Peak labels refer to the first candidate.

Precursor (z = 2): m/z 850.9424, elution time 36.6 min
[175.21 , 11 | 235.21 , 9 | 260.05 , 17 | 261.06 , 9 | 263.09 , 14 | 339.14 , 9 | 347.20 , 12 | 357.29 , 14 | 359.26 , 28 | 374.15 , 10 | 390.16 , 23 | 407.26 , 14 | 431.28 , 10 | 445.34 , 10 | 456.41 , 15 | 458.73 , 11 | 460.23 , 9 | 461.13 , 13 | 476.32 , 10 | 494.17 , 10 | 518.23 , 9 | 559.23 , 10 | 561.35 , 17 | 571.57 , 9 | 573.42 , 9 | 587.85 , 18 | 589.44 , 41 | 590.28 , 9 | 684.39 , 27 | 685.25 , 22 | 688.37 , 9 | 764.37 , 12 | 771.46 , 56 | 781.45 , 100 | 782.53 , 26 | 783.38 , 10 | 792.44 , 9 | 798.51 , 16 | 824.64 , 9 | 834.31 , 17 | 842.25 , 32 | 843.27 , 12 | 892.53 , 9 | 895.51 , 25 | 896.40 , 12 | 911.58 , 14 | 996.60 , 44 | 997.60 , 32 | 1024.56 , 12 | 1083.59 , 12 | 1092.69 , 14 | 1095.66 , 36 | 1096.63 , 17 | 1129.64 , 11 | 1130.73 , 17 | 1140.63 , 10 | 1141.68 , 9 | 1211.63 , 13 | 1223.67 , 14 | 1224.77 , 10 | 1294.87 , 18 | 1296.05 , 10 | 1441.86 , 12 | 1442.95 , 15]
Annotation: [(175.21, "y1"), (260.05, "b2"), (359.26, "y3"), (390.16, "b3-NH3"), (407.26, "b3"), (460.23, "b4-H2O"), (461.13, "b4-NH3"), (684.39, "y6"), (688.37, "b6-NH3"), (781.45, "y7"), (782.53, "y7 iso1"), (842.25, "precursor-H2O++"), (895.51, "y8"), (896.40, "y8 iso1"), (996.60, "y9"), (997.60, "y9 iso1"), (1095.66, "y10"), (1096.63, "y10 iso1"), (1223.67, "y11"), (1224.77, "y11 iso1"), (1294.87, "y12"), (1296.05, "y12 iso1"), (1441.86, "y13")]
Best hit: QMFAQVTNPPIDALR, very high, 99%
PTMs: none | Molecular formula: C75H121N21O22S | Precursor mass error: -0.8 ppm | Bonds covered: 10 of 14 | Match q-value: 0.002 | Precursor neutral mass: 1699.870 Da

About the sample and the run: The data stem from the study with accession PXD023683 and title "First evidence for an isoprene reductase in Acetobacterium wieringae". The proteins had been digested by trypsin. Instrument and fragmentation method: Orbitrap Fusion Lumos, HCD. Fragments were measured at unit resolution, so match them within 0.5 m/z.